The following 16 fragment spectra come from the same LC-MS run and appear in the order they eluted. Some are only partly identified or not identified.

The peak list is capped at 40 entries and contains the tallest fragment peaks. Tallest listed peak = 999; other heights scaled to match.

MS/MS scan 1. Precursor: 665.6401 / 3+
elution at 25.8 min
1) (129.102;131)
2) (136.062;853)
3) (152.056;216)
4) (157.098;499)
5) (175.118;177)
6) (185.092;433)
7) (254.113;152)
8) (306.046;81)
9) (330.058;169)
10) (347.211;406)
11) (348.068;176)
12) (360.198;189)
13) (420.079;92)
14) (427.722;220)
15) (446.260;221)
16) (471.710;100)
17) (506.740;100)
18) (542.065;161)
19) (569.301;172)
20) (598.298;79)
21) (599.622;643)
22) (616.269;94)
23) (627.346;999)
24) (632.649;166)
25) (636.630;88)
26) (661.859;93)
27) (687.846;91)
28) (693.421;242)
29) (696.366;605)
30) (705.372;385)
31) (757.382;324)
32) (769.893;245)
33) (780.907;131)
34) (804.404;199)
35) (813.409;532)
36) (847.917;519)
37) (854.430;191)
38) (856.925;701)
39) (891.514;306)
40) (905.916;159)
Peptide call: SPSSESS(ph)PQHPTPPARPR
How sure: strong
Lower-ranked matches: none in contention
PTMs: phosphorylation on S7; Elemental formula: C80H128N27O31P; Calculated mass: 1993.9007 Da; Residues the ladder does not order: S3-S7, P8-H10, P11-T12, P13-P17
Ion assignments:
157.098 → a2
175.118 → y1
185.092 → b2
254.113 → b3-H2O
347.211 → y6 2+
446.260 → y8 2+
627.346 → y11 2+
636.630 → y17 3+
661.859 → y12-H3PO4 2+
693.421 → y6
705.372 → y13-H3PO4 2+
769.893 → y14-H3PO4 2+
813.409 → y15-H3PO4 2+
856.925 → y16-H3PO4 2+
891.514 → y8
905.916 → y16 2+

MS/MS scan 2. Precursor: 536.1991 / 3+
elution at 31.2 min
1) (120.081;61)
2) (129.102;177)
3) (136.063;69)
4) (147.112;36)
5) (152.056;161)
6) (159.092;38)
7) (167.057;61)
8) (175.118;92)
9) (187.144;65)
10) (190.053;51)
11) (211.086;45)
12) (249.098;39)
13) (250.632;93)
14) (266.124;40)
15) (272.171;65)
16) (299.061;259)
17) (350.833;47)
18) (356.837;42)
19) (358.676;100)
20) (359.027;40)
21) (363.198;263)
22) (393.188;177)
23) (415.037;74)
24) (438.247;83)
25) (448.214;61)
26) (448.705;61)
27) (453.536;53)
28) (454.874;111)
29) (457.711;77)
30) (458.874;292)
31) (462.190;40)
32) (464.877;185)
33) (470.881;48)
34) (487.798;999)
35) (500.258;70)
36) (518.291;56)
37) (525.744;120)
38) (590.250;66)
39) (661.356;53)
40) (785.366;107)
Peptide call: SSWHQS(ph)S(ph)FHSTR
How sure: weak
Lower-ranked matches: SS(ph)WHQSS(ph)FHSTR (very weak); S(ph)SWHQSS(ph)FHSTR (very weak)
These differ only in where the modification sits.
Ion assignments (first sequence):
120.081 → F immonium
159.092 → W immonium
175.118 → y1
250.632 → y4 2+
358.676 → y6-H3PO4 2+
363.198 → y3
500.258 → y4

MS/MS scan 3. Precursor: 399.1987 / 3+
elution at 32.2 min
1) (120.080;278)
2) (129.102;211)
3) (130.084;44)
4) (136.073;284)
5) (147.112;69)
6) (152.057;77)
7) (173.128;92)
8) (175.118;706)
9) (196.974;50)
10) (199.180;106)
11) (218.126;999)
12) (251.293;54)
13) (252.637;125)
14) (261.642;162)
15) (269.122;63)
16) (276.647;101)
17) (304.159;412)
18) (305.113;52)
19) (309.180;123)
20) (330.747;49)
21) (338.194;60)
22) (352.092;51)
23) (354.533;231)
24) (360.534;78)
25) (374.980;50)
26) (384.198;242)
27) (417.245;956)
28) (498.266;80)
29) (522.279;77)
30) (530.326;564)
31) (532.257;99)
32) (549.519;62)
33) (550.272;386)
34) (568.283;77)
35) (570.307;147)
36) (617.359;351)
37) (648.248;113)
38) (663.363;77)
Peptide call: RASS(ph)PSLIER
How sure: weak
Lower-ranked matches: RAS(ph)SPSLIER (weak)
These differ only in where the modification sits.
Ion assignments (first sequence):
175.118 → y1
304.159 → y2
309.180 → y5 2+
384.198 → b4-H3PO4
417.245 → y3
530.326 → y4
568.283 → b6-H3PO4
617.359 → y5
648.248 → b6-H2O

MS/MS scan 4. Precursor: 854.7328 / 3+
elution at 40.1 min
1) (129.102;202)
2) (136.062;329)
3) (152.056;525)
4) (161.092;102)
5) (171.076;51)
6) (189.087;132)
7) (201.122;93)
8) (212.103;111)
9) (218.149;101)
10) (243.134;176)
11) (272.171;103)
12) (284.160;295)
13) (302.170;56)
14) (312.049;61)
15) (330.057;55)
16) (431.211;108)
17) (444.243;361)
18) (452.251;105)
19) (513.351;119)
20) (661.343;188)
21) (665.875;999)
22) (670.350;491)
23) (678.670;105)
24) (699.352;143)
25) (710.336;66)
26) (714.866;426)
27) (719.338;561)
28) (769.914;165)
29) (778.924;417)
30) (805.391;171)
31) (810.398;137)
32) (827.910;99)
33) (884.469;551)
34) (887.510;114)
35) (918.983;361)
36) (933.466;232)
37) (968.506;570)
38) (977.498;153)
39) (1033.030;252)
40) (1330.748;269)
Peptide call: TSLEVS(ph)PNPEPPEKPVRT(ph)PEAK
How sure: strong
Lower-ranked matches: none in contention
PTMs: phosphorylation on S6 and phosphorylation on T18; Elemental formula: C105H174N28O42P2; Calculated mass: 2561.1816 Da; Residues the ladder does not order: T1-S2, V5-S6, P7-N8, P9-E10, P11-T18, P19-E20, A21-K22
Ion assignments:
129.102 → y1-H2O
161.092 → a2
171.076 → b2-H2O
189.087 → b2
201.122 → y2-NH3
212.103 → int. PN
218.149 → y2
243.134 → int. LE
284.160 → b3-H2O
302.170 → b3
431.211 → b4
444.243 → y4
452.251 → int. PPEK
665.875 → y12-H3PO4 2+
714.866 → y12 2+
778.924 → y14-H3PO4 2+
810.398 → b8-H3PO4
827.910 → y14 2+
884.469 → y16-H3PO4 2+
933.466 → y16 2+
1330.748 → y12-H3PO4

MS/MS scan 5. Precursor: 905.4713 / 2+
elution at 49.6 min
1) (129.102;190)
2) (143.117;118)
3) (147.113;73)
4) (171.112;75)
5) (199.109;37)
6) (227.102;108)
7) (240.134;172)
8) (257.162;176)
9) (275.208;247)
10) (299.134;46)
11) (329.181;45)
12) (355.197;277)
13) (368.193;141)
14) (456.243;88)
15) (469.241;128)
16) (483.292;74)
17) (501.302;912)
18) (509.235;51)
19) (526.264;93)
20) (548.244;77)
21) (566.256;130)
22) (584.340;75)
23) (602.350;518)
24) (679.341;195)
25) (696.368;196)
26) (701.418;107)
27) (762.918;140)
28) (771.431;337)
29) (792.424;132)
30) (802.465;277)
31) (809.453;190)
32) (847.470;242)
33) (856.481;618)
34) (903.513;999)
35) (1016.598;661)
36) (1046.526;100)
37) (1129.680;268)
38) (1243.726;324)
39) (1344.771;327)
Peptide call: GIS(ph)QTNLITTVTPEKK
How sure: very strong
Lower-ranked matches: none in contention
PTMs: phosphorylation on S3; Elemental formula: C75H133N20O29P; Calculated mass: 1808.9285 Da; Residues the ladder does not order: G1-I2, S3-Q4, P13-E14
Ion assignments:
129.102 → y1-H2O
143.117 → a2
147.113 → y1
171.112 → b2
199.109 → int. TP
227.102 → int. PE
240.134 → b3-H3PO4
275.208 → y2
329.181 → int. TNL
355.197 → int. PEK
368.193 → b4-H3PO4
456.243 → int. TPEK
469.241 → b5-H3PO4
483.292 → y4-H2O
501.302 → y4
584.340 → y5-H2O
602.350 → y5
696.368 → b7-H3PO4
701.418 → y6
771.431 → y14-H3PO4 2+
802.465 → y7
809.453 → b8-H3PO4
856.481 → prec-H3PO4 2+
903.513 → y8
1016.598 → y9
1129.680 → y10
1243.726 → y11
1344.771 → y12

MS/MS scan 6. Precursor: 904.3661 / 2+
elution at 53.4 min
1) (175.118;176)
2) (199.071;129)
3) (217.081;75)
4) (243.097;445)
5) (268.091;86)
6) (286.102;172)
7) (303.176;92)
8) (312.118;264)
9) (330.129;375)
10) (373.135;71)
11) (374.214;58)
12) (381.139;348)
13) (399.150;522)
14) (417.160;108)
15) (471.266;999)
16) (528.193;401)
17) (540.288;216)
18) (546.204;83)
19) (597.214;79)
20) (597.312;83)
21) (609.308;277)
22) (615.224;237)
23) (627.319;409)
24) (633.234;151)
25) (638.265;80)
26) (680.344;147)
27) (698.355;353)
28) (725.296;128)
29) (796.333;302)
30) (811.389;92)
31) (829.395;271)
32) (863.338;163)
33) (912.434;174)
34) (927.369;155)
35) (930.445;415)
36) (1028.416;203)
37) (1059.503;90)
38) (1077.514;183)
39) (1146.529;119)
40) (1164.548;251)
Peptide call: (ac)-AESSESFTMASS(ph)PAQR
How sure: very strong
Lower-ranked matches: none in contention
PTMs: acetylation on the N-terminus and phosphorylation on S12; Elemental formula: C70H111N20O32PS; Calculated mass: 1806.7132 Da; Residues the ladder does not order: A1-E2
Ion assignments:
175.118 → y1
199.071 → int. ES-H2O
217.081 → int. ES
243.097 → b2
303.176 → y2
312.118 → b3-H2O
330.129 → b3
374.214 → y3
399.150 → b4-H2O
417.160 → b4
471.266 → y4
528.193 → b5-H2O
540.288 → y5-H3PO4
546.204 → b5
615.224 → b6-H2O
627.319 → y6-H3PO4
633.234 → b6
638.265 → y5
698.355 → y7-H3PO4
725.296 → y6
796.333 → y7
829.395 → y8-H3PO4
863.338 → b8-H2O
927.369 → y8
930.445 → y9-H3PO4
1028.416 → y9
1077.514 → y10-H3PO4
1164.548 → y11-H3PO4

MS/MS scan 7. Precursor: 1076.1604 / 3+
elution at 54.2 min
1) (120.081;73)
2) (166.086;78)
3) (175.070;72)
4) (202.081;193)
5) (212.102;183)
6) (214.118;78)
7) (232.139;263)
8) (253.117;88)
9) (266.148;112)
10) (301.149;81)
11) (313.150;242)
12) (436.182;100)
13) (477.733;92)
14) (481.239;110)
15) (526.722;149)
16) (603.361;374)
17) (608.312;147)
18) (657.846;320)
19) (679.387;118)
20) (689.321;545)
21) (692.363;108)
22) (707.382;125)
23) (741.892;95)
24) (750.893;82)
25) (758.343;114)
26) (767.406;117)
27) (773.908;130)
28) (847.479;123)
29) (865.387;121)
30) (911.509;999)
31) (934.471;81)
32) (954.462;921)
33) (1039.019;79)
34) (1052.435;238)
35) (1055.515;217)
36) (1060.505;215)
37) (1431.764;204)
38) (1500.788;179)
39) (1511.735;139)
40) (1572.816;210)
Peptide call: FSVIRPQT(ph)PPPQTPSSC(cam)LTPVS(ph)PGTSDGR
How sure: strong
Lower-ranked matches: none in contention
PTMs: phosphorylation on T8, carbamidomethylation on C17 and phosphorylation on S22; Elemental formula: C132H214N38O50P2S; Calculated mass: 3225.4567 Da; Residues the ladder does not order: F1-R5, P6-T19, P20-S22, P23-D27, G28-R29
Ion assignments:
120.081 → F immonium
175.070 → int. SS
232.139 → y2
477.733 → y10-H3PO4 2+
526.722 → y10 2+
603.361 → b5
689.321 → y7
758.343 → y8-H3PO4
911.509 → b8-H3PO4
954.462 → y10-H3PO4
1039.019 → b19-H3PO4 2+
1052.435 → y10
1055.515 → y11-H3PO4
1060.505 → y21-H3PO4 2+
1431.764 → b13-H3PO4
1511.735 → b13-H2O

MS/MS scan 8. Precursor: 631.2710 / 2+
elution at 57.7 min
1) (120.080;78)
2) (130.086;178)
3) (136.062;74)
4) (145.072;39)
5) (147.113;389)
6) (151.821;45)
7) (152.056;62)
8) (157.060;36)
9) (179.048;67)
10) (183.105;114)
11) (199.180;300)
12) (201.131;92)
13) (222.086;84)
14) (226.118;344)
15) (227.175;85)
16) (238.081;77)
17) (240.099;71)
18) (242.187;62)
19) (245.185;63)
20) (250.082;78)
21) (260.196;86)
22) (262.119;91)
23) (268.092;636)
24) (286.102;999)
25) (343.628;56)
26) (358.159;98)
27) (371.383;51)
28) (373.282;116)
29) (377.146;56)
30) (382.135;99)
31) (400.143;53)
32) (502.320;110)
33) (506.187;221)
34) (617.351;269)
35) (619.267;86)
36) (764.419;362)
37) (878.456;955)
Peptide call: SS(ph)ENFDELLK
How sure: weak
Lower-ranked matches: S(ph)SENFDELLK (weak)
These differ only in where the modification sits.
Ion assignments (first sequence):
120.080 → F immonium
130.086 → y1-NH3
147.113 → y1
157.060 → b2-H3PO4
199.180 → int. LL-CO
227.175 → int. LL
242.187 → y2-H2O
260.196 → y2
262.119 → int. NF
286.102 → b3-H3PO4
358.159 → int. DEL
373.282 → y3
377.146 → int. NFD
400.143 → b4-H3PO4
502.320 → y4
506.187 → int. ENFD
617.351 → y5
764.419 → y6
878.456 → y7

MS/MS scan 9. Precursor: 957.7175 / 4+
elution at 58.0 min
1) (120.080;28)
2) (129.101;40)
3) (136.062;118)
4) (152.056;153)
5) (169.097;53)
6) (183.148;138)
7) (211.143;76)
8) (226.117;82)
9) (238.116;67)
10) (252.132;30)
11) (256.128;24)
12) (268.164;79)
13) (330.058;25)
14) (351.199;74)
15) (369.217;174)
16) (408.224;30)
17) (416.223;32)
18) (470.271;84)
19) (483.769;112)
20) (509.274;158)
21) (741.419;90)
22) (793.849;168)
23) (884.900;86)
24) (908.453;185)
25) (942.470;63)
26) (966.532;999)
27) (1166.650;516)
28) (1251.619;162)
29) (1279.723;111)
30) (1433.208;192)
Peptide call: GTPLGTPATS(ph)PPPAPLC(cam)HSDDYVHISLPQATVTPPR
How sure: very weak
Lower-ranked matches: GT(ph)PLGTPATSPPPAPLC(cam)HSDDYVHISLPQATVTPPR (very weak); GTPLGT(ph)PATSPPPAPLC(cam)HSDDYVHISLPQATVTPPR (very weak)
These differ only in where the modification sits.
Ion assignments (first sequence):
169.097 → int. PA
183.148 → int. PL-CO
211.143 → int. PL
226.117 → int. PQ
238.116 → b3-H2O
256.128 → b3
268.164 → int. PLG
351.199 → b4-H2O
369.217 → b4
408.224 → b5-H2O
470.271 → y4
483.769 → y9 2+
509.274 → b6-H2O
741.419 → y7
966.532 → y9
1166.650 → y11
1279.723 → y12
1433.208 → y26 2+

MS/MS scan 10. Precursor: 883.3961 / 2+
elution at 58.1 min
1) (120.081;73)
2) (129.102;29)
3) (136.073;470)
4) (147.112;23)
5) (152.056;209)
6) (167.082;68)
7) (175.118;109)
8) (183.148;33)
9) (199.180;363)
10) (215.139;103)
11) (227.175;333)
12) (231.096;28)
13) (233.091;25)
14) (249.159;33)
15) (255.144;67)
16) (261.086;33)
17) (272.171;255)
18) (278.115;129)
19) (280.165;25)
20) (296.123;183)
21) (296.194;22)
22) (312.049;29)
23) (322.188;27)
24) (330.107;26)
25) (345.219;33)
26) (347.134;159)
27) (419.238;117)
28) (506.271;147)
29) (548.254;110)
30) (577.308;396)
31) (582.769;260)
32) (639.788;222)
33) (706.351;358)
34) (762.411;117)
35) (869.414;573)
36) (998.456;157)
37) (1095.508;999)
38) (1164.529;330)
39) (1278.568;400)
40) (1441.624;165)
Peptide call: LLYNS(ph)PEYEASFPR
How sure: very strong
Lower-ranked matches: none in contention
PTMs: phosphorylation on S5; Elemental formula: C78H113N18O27P; Calculated mass: 1764.7760 Da; Residues the ladder does not order: Y3-S5
Ion assignments:
120.081 → F immonium
136.073 → Y immonium
175.118 → y1
199.180 → a2
227.175 → b2
255.144 → y2-NH3
272.171 → y2
278.115 → int. YN
419.238 → y3
506.271 → y4
548.254 → y9 2+
577.308 → y5
582.769 → y10-H3PO4 2+
639.788 → y11-H3PO4 2+
706.351 → y6
869.414 → y7
998.456 → y8
1095.508 → y9
1164.529 → y10-H3PO4
1278.568 → y11-H3PO4
1441.624 → y12-H3PO4

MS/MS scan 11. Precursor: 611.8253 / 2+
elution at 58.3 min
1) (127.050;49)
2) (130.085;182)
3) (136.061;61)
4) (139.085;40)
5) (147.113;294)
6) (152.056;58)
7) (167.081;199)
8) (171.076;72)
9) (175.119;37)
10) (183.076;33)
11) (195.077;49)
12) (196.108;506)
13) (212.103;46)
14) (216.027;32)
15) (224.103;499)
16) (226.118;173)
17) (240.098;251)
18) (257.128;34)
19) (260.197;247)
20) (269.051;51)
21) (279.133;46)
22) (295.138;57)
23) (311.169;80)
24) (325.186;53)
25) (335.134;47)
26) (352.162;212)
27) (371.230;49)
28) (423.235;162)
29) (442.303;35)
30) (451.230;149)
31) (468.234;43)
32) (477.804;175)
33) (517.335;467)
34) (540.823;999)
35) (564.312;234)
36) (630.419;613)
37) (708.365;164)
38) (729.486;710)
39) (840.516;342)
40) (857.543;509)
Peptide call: TS(ph)PQVLGSILK
How sure: moderate
Lower-ranked matches: T(ph)SPQVLGSILK (very weak)
These differ only in where the modification sits.
Ion assignments (first sequence):
130.085 → y1-NH3
147.113 → y1
171.076 → b2-H3PO4
226.118 → int. PQ
260.197 → y2
269.051 → b2
325.186 → int. PQV
371.230 → int. LGSI
442.303 → y4-H2O
477.804 → y9 2+
517.335 → y5
630.419 → y6
729.486 → y7
840.516 → y8-NH3
857.543 → y8

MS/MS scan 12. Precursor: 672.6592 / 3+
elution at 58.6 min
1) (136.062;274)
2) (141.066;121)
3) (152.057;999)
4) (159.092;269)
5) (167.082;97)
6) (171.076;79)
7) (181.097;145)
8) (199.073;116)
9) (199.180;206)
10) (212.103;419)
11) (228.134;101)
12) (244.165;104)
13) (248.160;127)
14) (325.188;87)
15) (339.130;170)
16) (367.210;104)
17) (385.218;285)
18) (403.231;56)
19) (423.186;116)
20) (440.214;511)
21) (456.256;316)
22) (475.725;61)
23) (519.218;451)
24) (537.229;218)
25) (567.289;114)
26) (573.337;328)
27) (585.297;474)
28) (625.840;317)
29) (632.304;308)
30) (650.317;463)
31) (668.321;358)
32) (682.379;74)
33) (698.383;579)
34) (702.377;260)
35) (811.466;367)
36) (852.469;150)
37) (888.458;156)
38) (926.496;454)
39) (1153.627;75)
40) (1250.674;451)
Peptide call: ESAS(ph)PTIPNLDLLEAHTK
How sure: moderate
Lower-ranked matches: ES(ph)ASPTIPNLDLLEAHTK (very weak)
These differ only in where the modification sits.
Ion assignments (first sequence):
199.073 → b2-H2O
212.103 → int. PN
228.134 → int. NL
248.160 → y2
325.188 → int. IPN
367.210 → y3-H2O
385.218 → y3
440.214 → int. PNLD
456.256 → y4
567.289 → y5-H2O
585.297 → y5
625.840 → y11 2+
668.321 → b7-H3PO4
682.379 → y12 2+
698.383 → y6
811.466 → y7
926.496 → y8
1153.627 → y10
1250.674 → y11

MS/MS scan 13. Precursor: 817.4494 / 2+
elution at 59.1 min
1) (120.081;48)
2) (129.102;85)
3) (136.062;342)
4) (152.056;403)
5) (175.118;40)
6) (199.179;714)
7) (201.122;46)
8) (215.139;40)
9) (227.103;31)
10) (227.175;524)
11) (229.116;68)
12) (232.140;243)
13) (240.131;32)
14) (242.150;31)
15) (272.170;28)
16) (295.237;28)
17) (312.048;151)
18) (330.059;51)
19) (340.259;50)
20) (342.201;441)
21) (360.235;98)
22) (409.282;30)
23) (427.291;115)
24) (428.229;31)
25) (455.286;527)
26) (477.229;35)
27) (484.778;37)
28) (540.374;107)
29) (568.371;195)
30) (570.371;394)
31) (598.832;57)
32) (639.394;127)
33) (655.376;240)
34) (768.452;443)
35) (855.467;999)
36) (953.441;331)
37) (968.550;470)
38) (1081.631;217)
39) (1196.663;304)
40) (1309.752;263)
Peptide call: IILDLISES(ph)PIKGR
How sure: very strong
Lower-ranked matches: none in contention
PTMs: phosphorylation on S9; Elemental formula: C70H125N18O24P; Calculated mass: 1632.8852 Da; Residues the ladder does not order: S7-S9, P10-I11
Ion assignments:
175.118 → y1
199.179 → a2
201.122 → int. IS
227.175 → b2
229.116 → int. LD
232.140 → y2
340.259 → b3
342.201 → int. ILD
360.235 → y3
427.291 → a4
455.286 → b4
477.229 → y8 2+
484.778 → y9-H3PO4 2+
540.374 → a5
568.371 → b5
570.371 → y5
598.832 → y11-H3PO4 2+
639.394 → y6-H3PO4
655.376 → y12-H3PO4 2+
768.452 → prec-H3PO4 2+
855.467 → y8-H3PO4
953.441 → y8
968.550 → y9-H3PO4
1081.631 → y10-H3PO4
1196.663 → y11-H3PO4
1309.752 → y12-H3PO4

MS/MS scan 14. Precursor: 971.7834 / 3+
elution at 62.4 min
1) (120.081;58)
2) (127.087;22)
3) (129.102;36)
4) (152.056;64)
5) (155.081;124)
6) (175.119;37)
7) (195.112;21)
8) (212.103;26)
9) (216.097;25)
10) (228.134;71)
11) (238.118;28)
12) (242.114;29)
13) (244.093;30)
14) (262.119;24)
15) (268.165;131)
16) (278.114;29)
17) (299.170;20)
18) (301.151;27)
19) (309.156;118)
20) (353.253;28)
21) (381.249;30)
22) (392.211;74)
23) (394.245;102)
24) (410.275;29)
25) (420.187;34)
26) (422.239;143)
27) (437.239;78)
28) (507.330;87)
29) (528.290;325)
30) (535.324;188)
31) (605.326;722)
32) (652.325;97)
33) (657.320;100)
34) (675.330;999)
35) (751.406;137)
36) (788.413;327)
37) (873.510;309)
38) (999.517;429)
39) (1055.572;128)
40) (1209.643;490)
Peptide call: QSPPLEVS(ph)DGEADGLEPGPGLLPGETGSK
How sure: strong
Lower-ranked matches: none in contention
PTMs: phosphorylation on S8; Elemental formula: C121H194N31O50P; Calculated mass: 2912.3328 Da; Residues the ladder does not order: Q1-S2, P3-E6, V7-E16, P17-G18, P19-L21, P23-E25, T26-K29
Ion assignments:
127.087 → int. PG-CO
129.102 → y1-H2O
155.081 → int. PG
195.112 → int. PP
212.103 → int. GPG
216.097 → b2
244.093 → int. ADG
268.165 → int. PGL
309.156 → int. PGPG
381.249 → int. PGLL
392.211 → y4
422.239 → int. PGPGL
437.239 → int. PPLE
528.290 → y11 2+
535.324 → int. PGPGLL
605.326 → y13 2+
652.325 → b6
657.320 → y7-H2O
675.330 → y7
788.413 → y8
1055.572 → y11
1209.643 → y13

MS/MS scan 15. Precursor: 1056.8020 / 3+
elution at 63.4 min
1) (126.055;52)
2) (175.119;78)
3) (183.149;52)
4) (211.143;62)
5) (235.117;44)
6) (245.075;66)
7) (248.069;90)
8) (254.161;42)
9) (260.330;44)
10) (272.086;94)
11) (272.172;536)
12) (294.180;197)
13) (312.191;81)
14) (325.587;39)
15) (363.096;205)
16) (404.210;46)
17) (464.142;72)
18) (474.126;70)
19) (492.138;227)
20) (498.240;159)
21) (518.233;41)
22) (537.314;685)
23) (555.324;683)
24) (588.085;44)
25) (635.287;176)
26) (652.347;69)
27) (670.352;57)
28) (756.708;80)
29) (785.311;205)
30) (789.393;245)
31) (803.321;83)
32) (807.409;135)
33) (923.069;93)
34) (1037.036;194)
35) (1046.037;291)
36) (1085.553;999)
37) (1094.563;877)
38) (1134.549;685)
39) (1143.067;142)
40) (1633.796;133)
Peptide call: SC(cam)DEPLT(ph)PPPHS(ph)PTSMLQLIHDPVSPR
How sure: very weak
Lower-ranked matches: SC(cam)DEPLTPPPHS(ph)PTS(ph)MLQLIHDPVSPR (very weak); SC(cam)DEPLTPPPHS(ph)PTSMLQLIHDPVS(ph)PR (very weak); SC(cam)DEPLTPPPHS(ph)PT(ph)SMLQLIHDPVSPR (very weak)
These differ only in where the modification sits.
Ion assignments (first sequence):
175.119 → y1
183.149 → int. PL-CO
211.143 → int. PL
235.117 → int. PH
245.075 → int. DE
248.069 → b2
254.161 → y2-H2O
272.172 → y2
363.096 → b3
404.210 → y7 2+
464.142 → a4
474.126 → b4-H2O
492.138 → b4
537.314 → y5-H2O
555.324 → y5
652.347 → y6-H2O
670.352 → y6
785.311 → b7-H3PO4
789.393 → y7-H2O
807.409 → y7
1046.037 → y19-H3PO4 2+
1094.563 → y20-H3PO4 2+
1134.549 → y20-H2O 2+

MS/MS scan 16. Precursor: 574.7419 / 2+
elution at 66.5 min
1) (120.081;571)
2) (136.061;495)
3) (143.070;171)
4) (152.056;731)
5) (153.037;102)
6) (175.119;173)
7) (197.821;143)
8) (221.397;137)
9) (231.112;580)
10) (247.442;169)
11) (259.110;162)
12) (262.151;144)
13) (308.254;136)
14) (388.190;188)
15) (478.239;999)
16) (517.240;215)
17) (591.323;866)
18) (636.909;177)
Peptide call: (pyro)-QFSNIS(ph)FSR
How sure: strong
Lower-ranked matches: none in contention
PTMs: cyclisation to pyroglutamate on the N-terminus and phosphorylation on S6; Elemental formula: C48H70N13O18P; Calculated mass: 1147.4699 Da; Residues the ladder does not order: Q1-F2, S3-F7
Ion assignments:
120.081 → F immonium
175.119 → y1
231.112 → a2
259.110 → b2
262.151 → y2
478.239 → y4-H3PO4
591.323 → y5-H3PO4

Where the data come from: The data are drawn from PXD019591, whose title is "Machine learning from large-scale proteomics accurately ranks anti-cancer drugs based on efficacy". The specimen is from Homo sapiens. Conditions of this sample: material: cancer cell line. Digested with trypsin. These spectra were measured on Q Exactive Plus.